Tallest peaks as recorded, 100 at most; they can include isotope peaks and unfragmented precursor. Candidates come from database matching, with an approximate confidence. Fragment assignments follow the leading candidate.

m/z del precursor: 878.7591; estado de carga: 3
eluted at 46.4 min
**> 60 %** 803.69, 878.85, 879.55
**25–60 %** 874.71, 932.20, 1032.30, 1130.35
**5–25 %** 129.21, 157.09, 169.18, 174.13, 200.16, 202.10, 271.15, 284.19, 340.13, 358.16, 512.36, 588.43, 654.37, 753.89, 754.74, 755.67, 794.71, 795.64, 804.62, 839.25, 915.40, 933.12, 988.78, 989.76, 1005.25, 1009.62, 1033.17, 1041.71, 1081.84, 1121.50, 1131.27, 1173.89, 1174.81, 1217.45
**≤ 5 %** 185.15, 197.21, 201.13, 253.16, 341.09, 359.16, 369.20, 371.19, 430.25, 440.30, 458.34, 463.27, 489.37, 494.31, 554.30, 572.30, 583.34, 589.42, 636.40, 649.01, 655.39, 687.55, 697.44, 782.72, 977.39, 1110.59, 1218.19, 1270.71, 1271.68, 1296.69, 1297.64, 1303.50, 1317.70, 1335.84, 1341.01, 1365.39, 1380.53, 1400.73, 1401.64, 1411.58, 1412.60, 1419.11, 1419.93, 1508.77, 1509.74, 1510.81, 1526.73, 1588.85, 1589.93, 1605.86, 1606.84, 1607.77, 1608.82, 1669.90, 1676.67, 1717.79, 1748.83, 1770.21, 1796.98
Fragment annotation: y4+ 463.27, y9+ 1110.59, y11+ +SV 1296.69, y11++ 649.01, y13+ +PD 1508.77, y14+ +P 1605.86, y14++ 803.69, y15++ +A 839.25, y16++ +A 874.71, y17++ +D 932.20, y18++ +L 988.78, y19++ +S 1032.30, y20++ +V 1081.84, y21++ +P 1130.35, y22++ +S 1173.89, y23++ +S 1217.45, b2+ +NS 202.10, b6+ 572.30, y1-H2O+ 129.21, y12-H2O++ 697.44, b2-NH3+ 185.15, b3-H2O+ 271.15, b4-H2O+ 358.16, b6-H2O+ 554.30, a2+ 174.13, y21+++ or b16-H2O++ 753.89, y14-H2O++ or y14-NH3++ 794.71, y11+ iso1 1297.64, y13+ iso1 1509.74, y14+ iso1 1606.84
Possible peptides:
1) NSSSPVSLDAAPPDSVNVYRDQSTK	99%
PTMs: none
Chemical formula: C110H176N32O43
Theoretical neutral mass: 2633.2569 Da
Error: -0.5 ppm
Explained intensity: 52%
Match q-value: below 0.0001
Taxon: Mus musculus
Measured neutral mass: 2633.255 Da

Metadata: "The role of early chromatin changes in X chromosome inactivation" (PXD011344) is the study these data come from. The sample originates from Mus musculus. Conditions of this sample: strain: TX1072 female embryonic stem cell line or derived clone; material: embryonic stem cell nuclear extract; extract: anti-FLAG immunoprecipitation, on-bead digest. Protease for the digest: trypsin. The peptide ions were fragmented by HCD; the mass spectrometer was Orbitrap Fusion. Fragment tolerance: 0.5 m/z.